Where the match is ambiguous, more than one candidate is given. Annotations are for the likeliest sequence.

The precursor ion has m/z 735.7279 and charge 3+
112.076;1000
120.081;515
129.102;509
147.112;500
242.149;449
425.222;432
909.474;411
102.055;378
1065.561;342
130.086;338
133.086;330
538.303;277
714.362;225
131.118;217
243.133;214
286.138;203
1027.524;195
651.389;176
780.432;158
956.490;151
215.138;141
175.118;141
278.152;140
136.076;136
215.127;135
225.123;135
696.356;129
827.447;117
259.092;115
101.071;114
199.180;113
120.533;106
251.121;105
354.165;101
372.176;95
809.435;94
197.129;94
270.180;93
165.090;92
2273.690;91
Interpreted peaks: 101.07 -> imm Q; 102.06 -> imm E; 120.08 -> imm F; 129.10 -> y1-18; 130.09 -> y1-17; 147.11 -> y1; 215.14 -> internal-LE-28; 225.12 -> b2-17; 242.15 -> b2; 243.13 -> internal-LE; 259.09 -> internal-EE; 270.18 -> internal-LK[Formyl]; 278.15 -> y2; 286.14 -> internal-K[Formyl]E; 354.17 -> internal-EIE-18; 372.18 -> internal-EIE; 425.22 -> y3; 538.30 -> y4; 651.39 -> y5; 696.36 -> b6-18; 714.36 -> b6; 780.43 -> y6; 809.44 -> b7-18; 827.45 -> b7; 909.47 -> y7; 956.49 -> b8; 1027.52 -> b9; 1065.56 -> y8
Rank 1: LQLETEIEALK[Formyl]EELLFMK
Estimated probability: 90%
Next best: none
Monoisotopic mass: 2204.1650 Da; Precursor error: -1.4 ppm; Explained intensity: 72%; Source protein: Keratin, type I cytoskeletal 18 (Krt18, P05784); Protein's organism: Mus musculus; Measured neutral mass: 2204.162 Da; Order not fixed by the main ion series: L1-Q2, L3-E6

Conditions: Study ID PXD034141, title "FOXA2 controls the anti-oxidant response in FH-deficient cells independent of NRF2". Species of origin: Mus musculus. Digestion protease: trypsin. MS2 spectra: HCD, acquired on Q Exactive HF.